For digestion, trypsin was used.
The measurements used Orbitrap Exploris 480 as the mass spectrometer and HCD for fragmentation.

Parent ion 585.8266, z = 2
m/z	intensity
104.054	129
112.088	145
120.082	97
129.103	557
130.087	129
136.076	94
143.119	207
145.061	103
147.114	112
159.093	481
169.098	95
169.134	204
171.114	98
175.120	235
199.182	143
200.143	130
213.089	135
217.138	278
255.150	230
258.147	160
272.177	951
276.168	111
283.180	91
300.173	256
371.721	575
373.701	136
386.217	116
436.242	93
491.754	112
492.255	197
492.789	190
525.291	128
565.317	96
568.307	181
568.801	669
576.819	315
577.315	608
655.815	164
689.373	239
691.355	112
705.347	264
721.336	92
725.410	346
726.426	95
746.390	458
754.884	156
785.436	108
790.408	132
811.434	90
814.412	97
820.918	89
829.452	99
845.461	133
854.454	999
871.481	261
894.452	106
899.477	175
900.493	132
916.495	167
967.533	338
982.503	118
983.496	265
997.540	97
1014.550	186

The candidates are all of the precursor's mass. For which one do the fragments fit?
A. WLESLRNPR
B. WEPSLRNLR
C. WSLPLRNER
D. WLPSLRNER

A fits best.

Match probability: 0.99
Explained peaks: 112.088 [immonium R-NH3], 159.093 [immonium W], 175.120 [y1], 255.150 [y2-NH3], 272.177 [y2], 300.173 [b2], 371.721 [y6++], 386.217 [y3], 436.242 [y7++], 492.789 [y8++], 525.291 [y4-NH3], 576.819 [precursor-H2O++], 577.315 [precursor-NH3++], 725.410 [y6-NH3], 785.436 [b6], 854.454 [y7-NH3], 871.481 [y7], 899.477 [b7], 967.533 [y8-NH3]
Probable second peptide in the scan: SGIIMPDTAKEKPQEGEVVAVGPGKMEK [z=5] - 145.061 [b2], 147.114 [y1], 258.147 [b3], 689.373 [y6], 746.390 [y7], 845.461 [y8], 916.495 [y9]